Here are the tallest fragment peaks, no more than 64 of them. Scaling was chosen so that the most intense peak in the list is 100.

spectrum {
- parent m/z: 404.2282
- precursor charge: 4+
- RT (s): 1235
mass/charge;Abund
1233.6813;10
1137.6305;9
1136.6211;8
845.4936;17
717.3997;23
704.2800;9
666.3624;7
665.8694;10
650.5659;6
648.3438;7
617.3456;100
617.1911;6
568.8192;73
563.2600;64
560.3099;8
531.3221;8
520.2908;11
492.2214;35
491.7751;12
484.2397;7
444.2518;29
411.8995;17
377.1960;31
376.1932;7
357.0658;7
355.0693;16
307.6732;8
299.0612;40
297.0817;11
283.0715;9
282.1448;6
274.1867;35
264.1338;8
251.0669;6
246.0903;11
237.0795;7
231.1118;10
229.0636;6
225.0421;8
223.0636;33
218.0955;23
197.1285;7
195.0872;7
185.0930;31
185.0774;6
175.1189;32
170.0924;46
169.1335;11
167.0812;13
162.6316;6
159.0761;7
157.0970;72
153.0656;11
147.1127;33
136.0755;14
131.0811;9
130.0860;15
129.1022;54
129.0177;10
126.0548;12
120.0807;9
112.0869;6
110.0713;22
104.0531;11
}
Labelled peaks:
- 175.1189: y1 +R
- 274.1867: y2 +V
- 531.3221: y4 +KE
- 717.3997: y5 +W
- 845.4936: y6 +K
- 491.7751: y7++ +H
- 520.2908: y8++ +G
- 1136.6211: y9 +P
- 568.8192: y9++
- 1233.6813: y10 +P
- 617.3456: y10++
- 411.8995: y10+++
- 665.8694: y11++ +P
- 444.2518: y11+++
- 197.1285: b2 +VP
- 560.3099: y9-NH3++
- 376.1932: b8-H2O++
- 169.1335: a2
- 264.1338: internal PSP-H2O
- 282.1448: internal PSP
- 110.0713: immonium H
- 112.0869: immonium R-NH3
- 1137.6305: y9 13C
Best hit: VPSPPPGHKWKEVR - 99%
PTMs: none | Elemental formula: C75H116N22O18 | Cleavages seen: 11 of 13 | Protein match: DNA topoisomerase 1 (TOP1, P11387) | Position in protein: 392-405 | Organism: Homo sapiens

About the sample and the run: Organism of origin: Homo sapiens. The study examines PRMT5, a symmetric arginine dimethyltransferase, and its interacting nuclear and mitochondrial proteins in human cells, and evaluates arginine methylation of these partners. The proteins were cleaved with trypsin. Acquisition details: instrument Orbitrap Exploris 240, fragmentation HCD.